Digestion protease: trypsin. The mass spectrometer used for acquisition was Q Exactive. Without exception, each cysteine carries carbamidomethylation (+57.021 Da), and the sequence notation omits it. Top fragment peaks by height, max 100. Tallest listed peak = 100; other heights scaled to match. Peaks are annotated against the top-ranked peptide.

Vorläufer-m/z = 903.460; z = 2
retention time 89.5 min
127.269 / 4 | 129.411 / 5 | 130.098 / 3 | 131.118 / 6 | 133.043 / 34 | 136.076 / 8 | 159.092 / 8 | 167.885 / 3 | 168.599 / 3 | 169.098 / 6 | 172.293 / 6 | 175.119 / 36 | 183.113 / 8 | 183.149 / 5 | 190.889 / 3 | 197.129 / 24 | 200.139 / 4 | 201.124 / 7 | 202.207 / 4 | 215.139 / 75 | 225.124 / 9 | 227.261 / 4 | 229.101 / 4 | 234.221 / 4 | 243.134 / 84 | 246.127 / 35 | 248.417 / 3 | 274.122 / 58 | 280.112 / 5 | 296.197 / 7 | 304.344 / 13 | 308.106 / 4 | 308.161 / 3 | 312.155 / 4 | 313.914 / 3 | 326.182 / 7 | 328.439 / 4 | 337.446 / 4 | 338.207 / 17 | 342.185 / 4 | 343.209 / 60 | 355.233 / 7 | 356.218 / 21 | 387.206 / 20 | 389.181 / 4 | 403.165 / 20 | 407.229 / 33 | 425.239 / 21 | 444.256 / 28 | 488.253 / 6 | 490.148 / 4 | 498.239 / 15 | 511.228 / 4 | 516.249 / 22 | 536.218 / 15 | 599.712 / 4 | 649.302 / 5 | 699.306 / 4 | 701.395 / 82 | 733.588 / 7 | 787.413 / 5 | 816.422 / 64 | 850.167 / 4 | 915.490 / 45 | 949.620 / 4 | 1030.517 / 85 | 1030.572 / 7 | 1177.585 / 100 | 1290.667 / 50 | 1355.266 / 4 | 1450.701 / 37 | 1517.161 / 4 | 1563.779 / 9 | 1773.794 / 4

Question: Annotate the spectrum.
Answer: 175.12 -> y1+ +R, 343.21 -> y3+ +PA, 444.26 -> y4+ +T, 701.40 -> y7+ +GTV, 816.42 -> y8+ +D, 915.49 -> y9+ +V, 1030.52 -> y10+ +D, 1177.59 -> y11+ +F, 1290.67 -> y12+ +L, 1450.70 -> y13+ +C, 1563.78 -> y14+ +L, 243.13 -> b2+ +EI, 356.22 -> b3+ +L, 516.25 -> b4+ +C, 326.18 -> y3-NH3+, 225.12 -> b2-H2O+, 338.21 -> b3-H2O+, 498.24 -> b4-H2O+, 215.14 -> a2+, 488.25 -> a4+, 169.10 -> internal-PA, 183.11 -> internal-TV-H2O, 201.12 -> internal-TV, 246.13 -> internal-LC-CO, 274.12 -> internal-LC, 387.21 -> internal-ILC, 536.22 -> internal-CLFD, 133.04 -> C(cam) immonium

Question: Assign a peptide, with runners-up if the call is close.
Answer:
1. EILCLFDVDGTVTPAR, near certain, 99%

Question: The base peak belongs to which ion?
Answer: mz=1177.585; ion=y11+; description=the last 11 residues (FDVDGTVTPAR), charge 1+